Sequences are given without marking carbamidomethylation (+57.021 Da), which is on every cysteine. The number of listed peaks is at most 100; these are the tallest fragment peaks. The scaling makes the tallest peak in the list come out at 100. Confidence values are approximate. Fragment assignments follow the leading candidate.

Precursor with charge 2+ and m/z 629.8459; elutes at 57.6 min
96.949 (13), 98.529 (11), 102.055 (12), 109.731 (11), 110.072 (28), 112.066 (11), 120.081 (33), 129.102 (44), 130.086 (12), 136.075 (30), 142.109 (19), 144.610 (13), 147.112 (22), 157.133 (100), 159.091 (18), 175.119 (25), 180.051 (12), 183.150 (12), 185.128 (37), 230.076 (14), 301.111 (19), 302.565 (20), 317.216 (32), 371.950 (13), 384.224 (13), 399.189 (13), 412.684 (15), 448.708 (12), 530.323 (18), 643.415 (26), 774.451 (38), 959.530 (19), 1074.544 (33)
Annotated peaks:
m/z 147.11: y1 +K
m/z 317.22: y3 +GL
m/z 530.32: y5 +NV
m/z 643.42: y6 +L
m/z 774.45: y7 +M
m/z 959.53: y9 +NA
m/z 1074.54: y10 +D
m/z 185.13: b2 +AL
m/z 129.10: y1-H2O
m/z 130.09: y1-NH3
m/z 157.13: a2
m/z 230.08: int. DN
m/z 301.11: int. DNA
m/z 384.22: int. LNVG
Putative peptide: ALDNAMLNVGLK
Conf.: confident, 99%
Not ruled out: none
Modifications: none; Molecular formula: C54H95N15O17S; Monoisotopic mass: 1257.6751 Da; Precursor error: +1.7 ppm; Share of listed intensity explained: 57%; Cleavages seen: 7 of 11; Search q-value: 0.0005; Protein match: Alpha-1,4 glucan phosphorylase (ASPBRDRAFT_671154, A0A1L9UPZ3); Protein positions: 142-153; Precursor neutral mass: 1257.677 Da; Order taken from the database: A1-L2, N4-A5, N8-V9, G10-L11

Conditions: The sample comes from Aspergillus brasiliensis CBS 101740. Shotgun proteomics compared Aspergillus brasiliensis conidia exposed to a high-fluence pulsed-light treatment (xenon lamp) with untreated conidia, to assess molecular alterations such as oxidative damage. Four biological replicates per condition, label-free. Sample conditions: strain: CBS 101740; material: conidia; treatment: untreated control; dose: 0 J/cm2. Cleaved with trypsin. The peptides were measured on Q Exactive HF.